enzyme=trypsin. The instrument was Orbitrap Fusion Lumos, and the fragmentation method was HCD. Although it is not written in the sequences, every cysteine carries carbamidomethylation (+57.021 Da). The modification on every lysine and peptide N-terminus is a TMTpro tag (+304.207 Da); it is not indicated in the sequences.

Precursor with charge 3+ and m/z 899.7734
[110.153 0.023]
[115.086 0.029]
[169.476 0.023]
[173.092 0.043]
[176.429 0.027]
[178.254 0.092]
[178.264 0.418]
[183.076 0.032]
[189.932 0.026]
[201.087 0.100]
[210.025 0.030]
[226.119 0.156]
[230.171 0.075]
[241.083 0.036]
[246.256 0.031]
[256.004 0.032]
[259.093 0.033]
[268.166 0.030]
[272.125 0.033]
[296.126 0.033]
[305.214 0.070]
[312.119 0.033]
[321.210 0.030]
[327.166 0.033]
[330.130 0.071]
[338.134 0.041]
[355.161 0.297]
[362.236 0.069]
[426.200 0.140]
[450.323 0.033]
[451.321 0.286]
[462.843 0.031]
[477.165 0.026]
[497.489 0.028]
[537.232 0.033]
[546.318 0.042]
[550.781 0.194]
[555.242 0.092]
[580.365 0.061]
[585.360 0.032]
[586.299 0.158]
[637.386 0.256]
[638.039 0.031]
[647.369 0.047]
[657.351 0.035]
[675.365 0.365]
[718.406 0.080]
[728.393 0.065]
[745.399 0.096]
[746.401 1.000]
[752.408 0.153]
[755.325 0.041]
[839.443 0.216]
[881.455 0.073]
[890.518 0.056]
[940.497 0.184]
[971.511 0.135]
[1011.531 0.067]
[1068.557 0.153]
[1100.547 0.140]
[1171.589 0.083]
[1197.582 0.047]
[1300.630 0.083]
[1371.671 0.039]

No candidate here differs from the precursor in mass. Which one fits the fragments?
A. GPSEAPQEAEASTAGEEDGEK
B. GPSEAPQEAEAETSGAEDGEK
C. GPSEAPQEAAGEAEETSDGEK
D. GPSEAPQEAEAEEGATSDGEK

Answer D: GPSEAPQEAEAEEGATSDGEK. Matched b and y ion counts: 14 for A, 15 for B, 13 for C and 18 for D.

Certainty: 99%
Fragment annotation: 173.092 internal AT, 183.076 internal EA-H2O, 201.087 internal EA, 226.119 internal PQ, 241.083 internal EE-H2O, 259.093 internal EE, 272.125 internal AEA, 305.214 whole tag, 312.119 internal EAE-H2O, 330.130 internal EAE, 355.161 internal PQE, 362.236 b1, 426.200 internal EAPQ, 451.321 y1, 546.318 b3, 555.242 internal PQEAE, 580.365 y2, 637.386 y3, 647.369 a4, 657.351 b4-H2O, 675.365 b4, 718.406 a5, 728.393 b5-H2O, 746.401 b5, 752.408 y4, 839.443 y5, 940.497 y6, 971.511 b7, 1011.531 y7, 1068.557 y8, 1100.547 b8, 1171.589 b9, 1197.582 y9, 1300.630 b10, 1371.671 b11